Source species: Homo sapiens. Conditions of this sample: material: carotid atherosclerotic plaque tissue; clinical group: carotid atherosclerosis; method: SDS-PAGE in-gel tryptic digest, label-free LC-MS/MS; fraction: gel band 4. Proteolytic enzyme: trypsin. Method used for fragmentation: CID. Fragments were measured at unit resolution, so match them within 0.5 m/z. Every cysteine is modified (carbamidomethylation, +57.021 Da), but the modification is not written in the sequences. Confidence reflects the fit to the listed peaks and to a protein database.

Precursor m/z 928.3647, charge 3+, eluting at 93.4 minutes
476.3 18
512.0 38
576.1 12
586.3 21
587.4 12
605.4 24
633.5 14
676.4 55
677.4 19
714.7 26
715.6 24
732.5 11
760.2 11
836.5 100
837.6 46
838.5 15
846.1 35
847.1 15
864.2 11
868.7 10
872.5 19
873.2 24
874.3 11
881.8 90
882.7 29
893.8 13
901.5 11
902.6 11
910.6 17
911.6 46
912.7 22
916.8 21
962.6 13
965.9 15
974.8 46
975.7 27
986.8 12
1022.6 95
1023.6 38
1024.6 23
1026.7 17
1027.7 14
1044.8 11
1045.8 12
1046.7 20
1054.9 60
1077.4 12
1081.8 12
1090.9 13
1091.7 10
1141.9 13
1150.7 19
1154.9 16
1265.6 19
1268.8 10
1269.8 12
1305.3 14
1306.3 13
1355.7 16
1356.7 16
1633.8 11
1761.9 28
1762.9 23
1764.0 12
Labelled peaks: y7 = 836.5; y8 = 1022.6; b16^2 = 881.8; b18^2 = 1054.9; y6 = 676.4; y15^2 = 911.6; y7 isotope = 837.6; b17^2 = 974.8; y8 isotope = 1023.6; y8^2 = 512.0; b15^2 = 846.1; b16 = 1761.9; y5 = 605.4; b16 isotope = 1762.9; b5-H2O = 586.3; y11 = 1265.6; b16-H2O^2 = 872.5; y6 isotope = 677.4; y10 = 1150.7; y4 = 476.3; y17^2 = 1026.7; b12 isotope = 1356.7; b12 = 1355.7; b20^2 = 1154.9; b23^2 = 1305.3; y11^2 or a6 = 633.5; b9 = 962.6; y19^2 = 1090.9; y10^2 = 576.1; b10 = 1077.4; b22^2 or y22-H2O^2 = 1269.8; b14 = 1633.8; b13^2 = 760.2; b7 = 732.5
Proposed sequence: LNM(ox)QTGATEDDYYDGAWCAEDDAR, 99%
Modifications: oxidation on M3
Elemental formula: C114H163N31O47S2
Monoisotopic mass: 2782.0759 Da
Precursor mass error: -1.3 ppm
Share of listed intensity explained: 68%
Protein match: Adipocyte enhancer-binding protein 1 (AEBP1, Q8IUX7)
Location: 417-440
Organism: Homo sapiens
Measured neutral mass: 2782.072 Da
Order taken from the database: L1-T5, G6-A7, T8-E9, D11-Y12, D21-A23